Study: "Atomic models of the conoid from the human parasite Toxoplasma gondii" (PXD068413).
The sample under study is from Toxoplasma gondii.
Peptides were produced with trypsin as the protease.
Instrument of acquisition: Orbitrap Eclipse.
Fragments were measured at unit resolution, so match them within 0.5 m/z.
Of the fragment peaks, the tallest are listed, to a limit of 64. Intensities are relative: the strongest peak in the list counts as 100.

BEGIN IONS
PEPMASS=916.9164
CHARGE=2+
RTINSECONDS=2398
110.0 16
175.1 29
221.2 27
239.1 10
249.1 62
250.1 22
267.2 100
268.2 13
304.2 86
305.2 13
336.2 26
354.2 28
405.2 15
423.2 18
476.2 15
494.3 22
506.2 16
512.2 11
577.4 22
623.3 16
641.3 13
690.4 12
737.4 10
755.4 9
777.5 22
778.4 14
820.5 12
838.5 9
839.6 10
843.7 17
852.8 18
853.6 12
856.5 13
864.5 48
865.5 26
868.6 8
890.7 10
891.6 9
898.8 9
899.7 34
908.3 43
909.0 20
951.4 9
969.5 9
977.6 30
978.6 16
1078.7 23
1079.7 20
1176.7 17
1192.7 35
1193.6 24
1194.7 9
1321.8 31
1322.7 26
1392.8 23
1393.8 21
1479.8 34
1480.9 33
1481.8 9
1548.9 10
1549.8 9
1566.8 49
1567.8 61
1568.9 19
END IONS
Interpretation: EHSSAENTLSSLASDER (prob. 99%)
Modifications: none | Monoisotopic mass: 1831.8184 Da | Mass error: -0.1 ppm | Explained intensity: 74% | Backbone bonds with an ion: 15 of 16 | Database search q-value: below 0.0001 | From protein: Uncharacterized protein (TGME49_256840, S8F3I2) | Position in protein: 328-344 | Measured neutral mass: 1831.818 Da | Order taken from the database: S14-D15
Labelled peaks: immonium H at 110.0; y1 at 175.1; a2 at 239.1; b2-H2O at 249.1; b2 at 267.2; y2 at 304.2; b3-H2O at 336.2; b3 at 354.2; b4-H2O at 423.2; b5-H2O at 494.3; y4 at 506.2; b5 at 512.2; y5 at 577.4; b6-H2O at 623.3; b6 at 641.3; y6 at 690.4; b7-H2O at 737.4; b7 at 755.4; y7 at 777.5; y7 isotope at 778.4; b8-H2O at 838.5; y16++ at 852.8; b8 at 856.5; y8 at 864.5; y8 isotope at 865.5; precursor-H2O++ at 908.3; b9-H2O at 951.4; b9 at 969.5; y9 at 977.6; y9 isotope at 978.6; y10 at 1078.7; y11 at 1192.7; y11 isotope at 1193.6; y12 at 1321.8; y12 isotope at 1322.7; y13 at 1392.8; y13 isotope at 1393.8; y14 at 1479.8; y14 isotope at 1480.9; y15-H2O at 1548.9; y15-H2O isotope at 1549.8; y15 at 1566.8